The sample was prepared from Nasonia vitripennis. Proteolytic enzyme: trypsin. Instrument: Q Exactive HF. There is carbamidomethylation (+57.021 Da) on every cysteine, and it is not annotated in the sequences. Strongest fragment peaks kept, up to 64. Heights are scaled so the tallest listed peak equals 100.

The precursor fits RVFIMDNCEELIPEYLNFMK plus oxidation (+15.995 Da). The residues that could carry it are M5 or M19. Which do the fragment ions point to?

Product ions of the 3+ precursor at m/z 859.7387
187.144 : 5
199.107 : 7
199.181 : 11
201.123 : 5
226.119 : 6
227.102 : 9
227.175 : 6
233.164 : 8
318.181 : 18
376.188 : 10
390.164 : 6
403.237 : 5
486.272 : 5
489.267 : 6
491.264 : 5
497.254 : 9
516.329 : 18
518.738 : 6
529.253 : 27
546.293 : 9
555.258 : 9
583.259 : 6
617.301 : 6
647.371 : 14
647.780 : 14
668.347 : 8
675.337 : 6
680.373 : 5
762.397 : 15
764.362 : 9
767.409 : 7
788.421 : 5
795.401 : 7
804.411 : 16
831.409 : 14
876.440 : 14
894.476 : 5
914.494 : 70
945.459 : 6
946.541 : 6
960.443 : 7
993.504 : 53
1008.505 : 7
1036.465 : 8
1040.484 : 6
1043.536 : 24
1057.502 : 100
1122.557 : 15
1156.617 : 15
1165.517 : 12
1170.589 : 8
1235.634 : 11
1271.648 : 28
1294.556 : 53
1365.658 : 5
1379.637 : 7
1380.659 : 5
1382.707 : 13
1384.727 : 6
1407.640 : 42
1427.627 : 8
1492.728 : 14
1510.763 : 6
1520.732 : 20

The modification is on M19: RVFIMDNCEELIPEYLNFM(+15.99)K. The signal assigned to y8 at 1057.502, b10 at 1294.556 and b11 at 1407.640 is compatible with M19 and not with M5.

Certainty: 90%
Fragment annotation: 1057.502: y8 | 1294.556: b10 | 993.504: y8-CH4SO | 1407.640: b11 | 529.253: y8^2 | 1520.732: b12 | 516.329: b4 | 762.397: b6 | 876.440: b7 | 647.780: b10^2 | 647.371: b5 | 1492.728: a12 | 831.409: y6 | 1165.517: b9 | 199.181: internal-LI-CO | 497.254: y8-CH4SO^2 | 227.102: internal-PE | 764.362: internal-PEYLNF | 555.258: y4 | 1036.465: b8 | 1170.589: y9 | 668.347: y5 | 960.443: y7 | 767.409: y6-CH4SO | 199.107: internal-PE-CO | 1379.637: a11 | 390.164: internal-PEY | 227.175: internal-LI | 518.738: b8^2 | 583.259: b9^2 | 1040.484: y8-NH3 | 491.264: y4-CH4SO